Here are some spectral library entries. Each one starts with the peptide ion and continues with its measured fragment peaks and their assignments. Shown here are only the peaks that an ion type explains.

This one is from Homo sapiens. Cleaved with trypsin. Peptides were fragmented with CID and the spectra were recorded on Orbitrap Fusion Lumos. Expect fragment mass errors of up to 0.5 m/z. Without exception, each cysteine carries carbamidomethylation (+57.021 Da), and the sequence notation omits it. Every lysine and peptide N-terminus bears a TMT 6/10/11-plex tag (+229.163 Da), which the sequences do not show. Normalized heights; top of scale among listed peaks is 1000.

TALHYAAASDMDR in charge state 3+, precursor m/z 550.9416
BEGIN PEAKS
peak 443.80 / 1000 b6++
peak 326.78 / 903 b4++
peak 479.28 / 875 b7++
peak 408.18 / 696 b5++
peak 836.30 / 647 y8+
peak 765.30 / 633 y7+
peak 738.81 / 586 b12++
peak 652.41 / 493 b4+
peak 694.23 / 452 y6+
peak 514.77 / 359 b8++
peak 623.25 / 320 y5+
peak 545.04 / 264 prec-H2O+++
peak 615.81 / 253 b10++
peak 536.24 / 223 y4+
peak 999.41 / 191 y9+
peak 500.41 / 157 y9++
peak 421.19 / 111 y3+
peak 766.28 / 106 y7+ iso1
peak 695.08 / 75 y6+ iso1
peak 402.31 / 69 b2+
peak 624.13 / 67 y5+ iso1
END PEAKS
Certainty: 99%

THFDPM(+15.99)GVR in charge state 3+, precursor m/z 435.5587
BEGIN PEAKS
peak 365.69 / 1000 b4++
peak 414.20 / 506 b5++
peak 575.25 / 427 y5+
peak 288.12 / 299 y5++
peak 468.22 / 197 b2+
peak 730.34 / 117 b4+
peak 429.58 / 96 prec-H2O+++
peak 419.34 / 62 y7++
peak 690.32 / 61 y6+
peak 256.14 / 40 y2-H2O+
peak 308.20 / 39 b3++
peak 576.24 / 30 y5+ iso1
peak 405.18 / 25 b5-H2O++
peak 234.58 / 24 b2++
peak 478.22 / 23 y4+
peak 731.15 / 17 b4+ iso1
peak 837.38 / 10 y7+
END PEAKS
Certainty: 99%

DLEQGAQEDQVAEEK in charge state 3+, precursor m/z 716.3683
BEGIN PEAKS
peak 705.44 / 1000 y4+
peak 505.38 / 702 y2+
peak 634.41 / 628 y3+
peak 376.31 / 615 y1+
peak 706.40 / 563 y4+ iso1
peak 843.46 / 416 b6+
peak 587.41 / 324 b3+
peak 635.41 / 302 y3+ iso1
peak 757.34 / 297 b12++
peak 971.56 / 275 b7+
peak 506.36 / 233 y2+ iso1
peak 687.42 / 231 y4-H2O+ or a4+
peak 721.78 / 215 b11++
peak 550.81 / 172 b8++
peak 804.49 / 159 y5+
peak 588.45 / 152 b3+ iso1
peak 377.30 / 141 y1+ iso1
peak 672.27 / 137 b10++
peak 772.41 / 113 b5+
peak 422.44 / 113 b6++
peak 821.82 / 106 b13++
peak 1100.53 / 97 b8+
peak 458.27 / 89 b2+
peak 608.24 / 76 b9++
peak 1343.58 / 69 b10+
peak 653.18 / 69 y9++
peak 773.37 / 69 b5+ iso1
peak 1215.48 / 61 b9+
peak 487.28 / 60 y2-H2O+
peak 486.44 / 57 b7++
peak 345.25 / 48 b1+
peak 1442.62 / 46 b11+
END PEAKS
Certainty: 99%

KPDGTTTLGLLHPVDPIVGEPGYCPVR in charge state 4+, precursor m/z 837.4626
BEGIN PEAKS
peak 668.97 / 1000 b15+++
peak 722.16 / 315 b10++
peak 1343.65 / 278 y12+
peak 772.01 / 275 b18+++
peak 778.45 / 247 b11++
peak 848.39 / 242 y7+
peak 1344.62 / 197 y12+ iso1
peak 739.03 / 180 b17+++
peak 665.54 / 174 b9++
peak 630.56 / 172 b14+++
peak 1034.51 / 163 y9+
peak 1002.82 / 143 b15++
peak 400.30 / 141 b3++
peak 791.04 / 136 b19+++
peak 1107.93 / 130 b17++
peak 1250.45 / 111 b20++
peak 849.40 / 96 y7+ iso1
peak 1035.47 / 69 y9+ iso1
peak 1133.54 / 64 y10+
peak 1458.65 / 63 y13+
peak 424.87 / 54 y7++
peak 672.37 / 53 y12++
peak 828.05 / 47 y15++
peak 1459.68 / 42 y13+ iso1
peak 1654.81 / 42 y15+
peak 1655.74 / 35 y15+ iso1
peak 1134.45 / 33 y10+ iso1
peak 799.47 / 31 b3+
peak 1157.34 / 31 b18++
peak 977.40 / 24 y8+
peak 587.52 / 22 b1+
END PEAKS
Certainty: 99%

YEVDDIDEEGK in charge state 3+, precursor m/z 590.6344
BEGIN PEAKS
peak 433.33 / 1000 y2+
peak 605.09 / 328 b8++
peak 434.26 / 301 y2+ iso1
peak 562.34 / 291 y3+
peak 964.50 / 266 b6+
peak 482.94 / 245 b6++
peak 376.20 / 216 y1+
peak 698.13 / 208 b10++
peak 851.36 / 128 b5+
peak 540.57 / 126 b7++
peak 669.12 / 121 b9++
peak 403.87 / 99 y5++
peak 1079.51 / 84 b7+
peak 806.40 / 65 y5+
peak 377.20 / 64 y1+ iso1
peak 621.36 / 44 b3+
peak 691.36 / 41 y4+
peak 522.38 / 38 b2+
peak 736.33 / 31 b4+
END PEAKS
Certainty: 99%